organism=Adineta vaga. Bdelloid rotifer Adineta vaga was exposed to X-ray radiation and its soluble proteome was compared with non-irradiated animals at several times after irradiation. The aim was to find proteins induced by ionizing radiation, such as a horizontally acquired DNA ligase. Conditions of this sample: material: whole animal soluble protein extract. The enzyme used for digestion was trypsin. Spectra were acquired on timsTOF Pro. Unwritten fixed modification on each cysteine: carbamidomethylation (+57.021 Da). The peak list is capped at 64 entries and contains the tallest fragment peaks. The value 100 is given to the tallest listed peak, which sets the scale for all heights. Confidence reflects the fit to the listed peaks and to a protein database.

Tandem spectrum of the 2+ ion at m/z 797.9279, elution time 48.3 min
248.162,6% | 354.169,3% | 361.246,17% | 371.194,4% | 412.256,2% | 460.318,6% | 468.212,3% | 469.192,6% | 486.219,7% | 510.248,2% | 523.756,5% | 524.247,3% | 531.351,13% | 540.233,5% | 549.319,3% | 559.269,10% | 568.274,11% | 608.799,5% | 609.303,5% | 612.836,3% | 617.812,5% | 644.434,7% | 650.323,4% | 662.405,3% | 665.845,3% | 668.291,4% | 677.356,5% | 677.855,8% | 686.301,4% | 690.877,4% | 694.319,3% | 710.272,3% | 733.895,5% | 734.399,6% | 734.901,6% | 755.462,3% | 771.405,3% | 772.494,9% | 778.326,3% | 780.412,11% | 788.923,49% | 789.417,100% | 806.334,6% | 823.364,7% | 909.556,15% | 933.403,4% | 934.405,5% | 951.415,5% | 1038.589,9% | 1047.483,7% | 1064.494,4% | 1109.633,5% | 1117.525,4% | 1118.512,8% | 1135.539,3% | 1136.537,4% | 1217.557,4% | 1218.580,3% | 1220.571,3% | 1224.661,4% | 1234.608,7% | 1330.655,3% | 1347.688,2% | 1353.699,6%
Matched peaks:
p-NH3++	789.417
p-H2O++	788.923
y3	361.246
y8	909.556
y5	531.351
b10++	568.274
b10-H2O++	559.269
y7	772.494
y9	1038.589
y12++ 13C	677.855
b10-NH3	1118.512
y6	644.434
b7	823.364
b9-NH3	1047.483
b11	1234.608
b4	486.219
y2	248.162
y13++ 13C2	734.901
b7-NH3	806.334
y4	460.318
y13++ 13C	734.399
y12	1353.699
b4-NH3	469.192
y12++	677.356
b11++	617.812
b8	951.415
b11-NH3++	609.303
b9-H2O++	523.756
y13++	733.895
y10	1109.633
b5-NH3	540.233
b8-NH3	934.405
b11-H2O++	608.799
b8-H2O	933.403
b3	371.194
b9	1064.494
b6-H2O	668.291
b6	686.301
b10-H2O	1117.525
b10 13C	1136.537
y11	1224.661
y7-NH3	755.462
b12-NH3	1330.655
b9-NH3++	524.247
b10	1135.539
b12-NH3++	665.845
b4-H2O	468.212
b3-NH3	354.169
y11++	612.836
b12	1347.688
internal QIAV	412.256
ID: QLEDAEHQIAVLTK
Chance of being right: 0.99
PTMs: none | Chemical formula: C69H115N19O24 | Monoisotopic mass: 1593.8362 Da | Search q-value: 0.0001 | Order not fixed by the main ion series: T13-K14